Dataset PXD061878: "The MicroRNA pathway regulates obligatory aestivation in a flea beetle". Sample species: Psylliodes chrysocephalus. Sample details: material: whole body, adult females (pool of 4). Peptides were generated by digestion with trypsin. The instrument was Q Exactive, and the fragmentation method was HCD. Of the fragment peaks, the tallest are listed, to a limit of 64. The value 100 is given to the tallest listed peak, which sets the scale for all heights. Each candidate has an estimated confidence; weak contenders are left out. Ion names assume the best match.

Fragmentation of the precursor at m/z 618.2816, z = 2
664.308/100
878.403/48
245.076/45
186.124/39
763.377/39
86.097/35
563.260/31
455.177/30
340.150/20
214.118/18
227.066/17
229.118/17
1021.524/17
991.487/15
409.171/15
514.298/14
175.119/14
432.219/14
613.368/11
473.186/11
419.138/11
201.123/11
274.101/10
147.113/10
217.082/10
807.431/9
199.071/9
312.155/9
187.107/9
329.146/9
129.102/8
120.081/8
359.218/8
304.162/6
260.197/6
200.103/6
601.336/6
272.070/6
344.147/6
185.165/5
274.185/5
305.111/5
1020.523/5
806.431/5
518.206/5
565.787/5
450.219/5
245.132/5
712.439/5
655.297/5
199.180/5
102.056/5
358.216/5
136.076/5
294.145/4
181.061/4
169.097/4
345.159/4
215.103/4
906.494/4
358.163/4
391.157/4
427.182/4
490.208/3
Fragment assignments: L/I immonium = 86.097, a1 = 102.056, y1 = 175.119, internal-DV-CO = 187.107, internal-VT = 201.123, internal-DV = 215.103, a2 = 217.082, b2-H2O = 227.066, internal-DL = 229.118, b2 = 245.076, y2 = 304.162, b3-H2O = 340.150, internal-DLD = 344.147, b3 = 358.163, y3 = 432.219, b4-H2O = 455.177, b4 = 473.186, y4 = 563.260, b6-H2O = 655.297, y5 = 664.308, y6 = 763.377, y7 = 878.403, y8 = 991.487
Best candidate: EDLDVTMQER
Probability correct: 99%
PTMs: none | Chemical formula: C49H82N14O21S | Calculated mass: 1234.5500 Da | Mass error: -1.1 ppm | Cleavages seen: 8 of 9 | Precursor neutral mass: 1234.549 Da | Residues the ladder does not order: E1-D2